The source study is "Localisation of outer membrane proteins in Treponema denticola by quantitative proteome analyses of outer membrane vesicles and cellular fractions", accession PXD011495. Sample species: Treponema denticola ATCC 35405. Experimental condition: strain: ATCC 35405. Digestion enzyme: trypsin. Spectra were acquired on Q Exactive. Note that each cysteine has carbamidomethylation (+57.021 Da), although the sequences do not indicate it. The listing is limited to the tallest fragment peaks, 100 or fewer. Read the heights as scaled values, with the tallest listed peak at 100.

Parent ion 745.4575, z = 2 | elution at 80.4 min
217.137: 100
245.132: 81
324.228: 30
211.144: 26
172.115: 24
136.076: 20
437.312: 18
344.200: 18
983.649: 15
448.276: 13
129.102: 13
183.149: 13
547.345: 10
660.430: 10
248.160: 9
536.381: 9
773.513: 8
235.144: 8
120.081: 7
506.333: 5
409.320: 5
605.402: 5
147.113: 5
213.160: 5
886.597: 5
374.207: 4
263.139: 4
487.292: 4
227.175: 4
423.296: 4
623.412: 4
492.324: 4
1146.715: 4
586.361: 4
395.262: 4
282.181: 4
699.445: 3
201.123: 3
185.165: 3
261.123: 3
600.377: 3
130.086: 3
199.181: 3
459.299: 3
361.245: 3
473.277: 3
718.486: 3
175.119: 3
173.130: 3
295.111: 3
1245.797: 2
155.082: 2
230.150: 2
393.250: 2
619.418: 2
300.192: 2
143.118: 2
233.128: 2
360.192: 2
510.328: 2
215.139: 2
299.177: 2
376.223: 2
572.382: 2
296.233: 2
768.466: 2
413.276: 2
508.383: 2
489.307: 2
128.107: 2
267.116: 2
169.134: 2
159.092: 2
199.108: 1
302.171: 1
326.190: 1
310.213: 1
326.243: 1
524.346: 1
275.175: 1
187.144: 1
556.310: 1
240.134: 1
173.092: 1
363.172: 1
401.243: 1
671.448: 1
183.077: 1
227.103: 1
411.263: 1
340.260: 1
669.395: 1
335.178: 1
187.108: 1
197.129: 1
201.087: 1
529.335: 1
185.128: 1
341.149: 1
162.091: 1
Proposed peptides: {"MIVYPLIIVSITK": "high, 99%"}
PTMs: none
Chemical formula: C72H124N14O17S
Theoretical neutral mass: 1488.8990 Da
Error: +1.0 ppm
Share of listed intensity explained: 79%
Bonds covered: 11 of 12
Precursor neutral mass: 1488.900 Da
Ions assigned:
y1	147.113
y2	248.160
y3	361.245
y4	448.276
y5	547.345
y6	660.430
y7	773.513
y8	886.597
y9	983.649
y9 2+	492.324
y10	1146.715
b2	245.132
b3	344.200
y1-H2O	129.102
y1-NH3	130.086
y2-H2O	230.150
y5-H2O	529.335
b3-H2O	326.190
a2	217.137
int(SI-CO)	173.130
int(PL-CO)	183.149
int(IV-CO)	185.165
int(VS)	187.108
int(IT-CO)	187.144
int(IT-H2O)	197.129
int(LI-CO)	199.181
int(SI)	201.123
int(PL)	211.144
int(IV)	213.160
int(IT)	215.139
int(LI)	227.175
int(YP-CO)	233.128
int(VY-CO)	235.144
int(YP)	261.123
int(VY)	263.139
int(IVS-H2O)	282.181
int(IVS)	300.192
int(SIT)	302.171
int(PLI)	324.228
int(IIV)	326.243
int(LII)	340.260
int(VYP)	360.192
int(YPL)	374.207
int(IVY)	376.223
int(IIVS)	413.276
int(PLII)	437.312
int(IVYP)	473.277
int(YPLI)	487.292
int(PLIIV)	536.381
int(PLIIVS)	623.412
Imm-Y	136.076